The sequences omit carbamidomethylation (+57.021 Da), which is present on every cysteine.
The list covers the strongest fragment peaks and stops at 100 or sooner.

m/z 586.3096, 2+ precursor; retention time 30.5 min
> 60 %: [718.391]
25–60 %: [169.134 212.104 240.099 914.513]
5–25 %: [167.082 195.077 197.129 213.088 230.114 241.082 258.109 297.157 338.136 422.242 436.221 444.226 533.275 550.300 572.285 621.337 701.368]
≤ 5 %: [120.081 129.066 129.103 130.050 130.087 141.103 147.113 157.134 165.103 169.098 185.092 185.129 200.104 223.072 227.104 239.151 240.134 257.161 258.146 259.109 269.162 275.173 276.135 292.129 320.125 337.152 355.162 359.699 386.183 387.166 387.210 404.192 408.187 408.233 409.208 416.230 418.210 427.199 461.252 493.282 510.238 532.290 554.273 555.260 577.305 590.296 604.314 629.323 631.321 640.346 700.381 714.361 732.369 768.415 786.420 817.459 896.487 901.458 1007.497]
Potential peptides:
1) QEPVPAQFQK (99%)
Modified residues: none
Chemical formula: C53H82N14O16
Calculated monoisotopic mass: 1170.6033 Da
Protein match: Zinc finger protein 512 (ZNF512, Q96ME7)
Location: 545-554
Taxon: Homo sapiens
Observed mass: 1170.605 Da
Order not fixed by the main ion series: Q1-E2
Fragment ions: y6 (718.391), internal-PV-CO (169.134), y8 (914.513), b2-H2O (240.099), internal-PAQ (297.157), b3-NH3 (338.136), a2 (230.114), y3 (422.242), internal-PAQFQ (572.285), b2-NH3 (241.082), internal-PAQF (444.226), b2 (258.109), b4-H2O (436.221), y5 (621.337), internal-PV (197.129), y6-NH3 (701.368), b5-H2O (533.275), y4 (550.300), internal-QF (276.135), b7-H2O (732.369), y2-NH3 (258.146), y1-H2O (129.103), b3-H2O (337.152), y6^2 (359.699), Imm-F (120.081), y1 (147.113), y4-H2O (532.290), internal-PA (169.098), y2 (275.173), y7 (817.459), y1-NH3 (130.087), y2-H2O (257.161), internal-PVPAQF (640.346), b6-H2O (604.314), internal-PA-CO (141.103), p-H2O^2 (577.305), internal-PVPAQ (493.282), internal-AQ (200.104), internal-QFQ (404.192), b3 (355.162), internal-EP (227.104), b9-H2O (1007.497)

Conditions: The origin of the sample is Homo sapiens. Fragmentation = HCD.